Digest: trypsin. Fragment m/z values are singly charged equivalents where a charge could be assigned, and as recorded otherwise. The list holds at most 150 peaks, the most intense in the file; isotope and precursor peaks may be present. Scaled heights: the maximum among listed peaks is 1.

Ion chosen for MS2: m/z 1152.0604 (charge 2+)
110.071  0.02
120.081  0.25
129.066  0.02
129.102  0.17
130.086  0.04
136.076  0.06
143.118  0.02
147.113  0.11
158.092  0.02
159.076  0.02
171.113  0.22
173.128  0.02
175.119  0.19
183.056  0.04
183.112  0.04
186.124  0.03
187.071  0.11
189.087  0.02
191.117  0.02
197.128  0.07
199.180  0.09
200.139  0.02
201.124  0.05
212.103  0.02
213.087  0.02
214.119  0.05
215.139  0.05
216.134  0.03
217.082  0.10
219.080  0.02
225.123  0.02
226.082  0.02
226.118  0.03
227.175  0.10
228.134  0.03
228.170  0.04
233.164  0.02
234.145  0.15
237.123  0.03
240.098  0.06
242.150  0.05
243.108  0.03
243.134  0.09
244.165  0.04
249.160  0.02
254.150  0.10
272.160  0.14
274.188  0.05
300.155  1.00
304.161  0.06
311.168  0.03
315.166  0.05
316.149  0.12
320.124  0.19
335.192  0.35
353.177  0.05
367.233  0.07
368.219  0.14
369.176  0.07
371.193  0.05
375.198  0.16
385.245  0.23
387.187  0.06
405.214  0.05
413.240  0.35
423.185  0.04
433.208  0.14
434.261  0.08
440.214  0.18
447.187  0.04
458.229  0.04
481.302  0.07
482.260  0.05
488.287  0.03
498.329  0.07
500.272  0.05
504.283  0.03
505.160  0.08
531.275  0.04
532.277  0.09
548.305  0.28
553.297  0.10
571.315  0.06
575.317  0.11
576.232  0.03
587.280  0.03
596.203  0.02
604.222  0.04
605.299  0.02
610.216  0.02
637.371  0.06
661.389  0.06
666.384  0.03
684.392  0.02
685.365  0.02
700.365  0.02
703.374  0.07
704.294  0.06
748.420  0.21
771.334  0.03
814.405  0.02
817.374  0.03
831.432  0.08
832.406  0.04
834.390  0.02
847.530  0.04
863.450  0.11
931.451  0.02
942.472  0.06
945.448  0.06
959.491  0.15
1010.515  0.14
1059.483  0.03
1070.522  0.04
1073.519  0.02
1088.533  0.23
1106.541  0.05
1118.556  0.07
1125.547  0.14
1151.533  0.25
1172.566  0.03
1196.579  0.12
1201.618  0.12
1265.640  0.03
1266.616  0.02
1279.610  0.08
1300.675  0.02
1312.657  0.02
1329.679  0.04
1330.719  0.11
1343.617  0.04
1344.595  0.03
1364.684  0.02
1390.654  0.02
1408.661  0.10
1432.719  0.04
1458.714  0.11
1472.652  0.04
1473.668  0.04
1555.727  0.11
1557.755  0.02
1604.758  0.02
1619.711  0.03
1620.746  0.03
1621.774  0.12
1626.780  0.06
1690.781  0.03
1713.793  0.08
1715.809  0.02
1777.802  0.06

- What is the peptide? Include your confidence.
  #1 LGEILSAFEM[Oxidation]ADFDSINVTSK | secure

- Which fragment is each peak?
  120.081 -> imm(F), 129.102 -> y1-18, 130.086 -> y1-17, 143.118 -> a2, 147.113 -> y1, 171.113 -> b2, 216.134 -> y2-18, 234.145 -> y2, 272.160 -> a3, 300.155 -> b3, 315.166 -> SIN internal, 316.149 -> DSI internal, 335.192 -> y3, 385.245 -> a4, 413.240 -> b4, 434.261 -> y4, 531.275 -> y5-17, 548.305 -> y5, 661.389 -> y6, 666.384 -> b7-18, 684.392 -> b7, 748.420 -> y7, 863.450 -> y8, 1010.515 -> y9, 1125.547 -> y10, 1196.579 -> y11, 1279.610 -> y12-64, 1343.617 -> y12, 1408.661 -> y13-64, 1472.652 -> y13, 1473.668 -> y13 13C, 1555.727 -> y14-64, 1713.793 -> y16-64, 1777.802 -> y16